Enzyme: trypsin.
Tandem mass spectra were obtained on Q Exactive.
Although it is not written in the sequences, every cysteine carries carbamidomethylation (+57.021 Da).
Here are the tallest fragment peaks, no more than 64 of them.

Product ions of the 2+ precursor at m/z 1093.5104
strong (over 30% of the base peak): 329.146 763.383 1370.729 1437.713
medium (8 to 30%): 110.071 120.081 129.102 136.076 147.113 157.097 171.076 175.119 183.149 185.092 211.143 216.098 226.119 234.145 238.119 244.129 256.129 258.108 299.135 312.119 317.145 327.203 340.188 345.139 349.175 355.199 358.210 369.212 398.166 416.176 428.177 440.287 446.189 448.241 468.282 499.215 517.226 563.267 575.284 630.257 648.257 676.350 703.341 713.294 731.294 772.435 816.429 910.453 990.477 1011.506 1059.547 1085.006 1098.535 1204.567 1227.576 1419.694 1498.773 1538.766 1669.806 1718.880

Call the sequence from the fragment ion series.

The precursor at m/z 1093.5104 with charge 2+ has a neutral mass of 2185.006 Da.

Stepping through the y ions from the C-terminus, beginning from water plus a proton (19.018):
y1 147.113: +128.095 = K
y2 234.145: +87.032 = S
y3 349.175: +115.030 = D
y4 448.241: +99.066 = V
y5 563.267: +115.026 = D
y6 676.350: +113.083 = L/I
y7 763.383: +87.033 = S
y8 910.453: +147.070 = F
y9 1011.506: +101.053 = T
y10 1098.535: +87.029 = S
y11 1227.576: +129.041 = E
y13 1437.713: +210.137 = possibly L/I + P
y14 1538.766: +101.053 = T
Between the last y ion and the whole peptide (MH+): 647.25 = a gap, left open

From these steps alone: (647.25 Da)T(210.137 Da)ESTFSLDVDSK. L is written for L/I.

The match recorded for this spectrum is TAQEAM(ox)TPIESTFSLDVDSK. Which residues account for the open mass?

647.25: TAQEAM(ox), 647.258 by calculation
210.137: PI, 210.137 by calculation
Peptide mass: 2185.010 Da (calculated).

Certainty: 99%
Ions assigned:
147.113	y1
234.145	y2
349.175	y3
448.241	y4
563.267	y5
676.350	y6
763.383	y7
910.453	y8
1011.506	y9
1098.535	y10
1227.576	y11
1437.713	y13
1538.766	y14
129.102	y1-H2O
1419.694	y13-H2O
630.257	b6-H2O
1085.006	precursor-NH3++
329.146	int. AQE
340.188	int. PIE
120.081	imm. F
Looks chimeric with: IPSAVGYQPTLATDLGGLQER [z=2] - y1 175.119, b2 211.143, b4 369.212, b5 468.282, y7 772.435, b8 816.429, y10 1059.547, y13 1370.729, y16 1718.880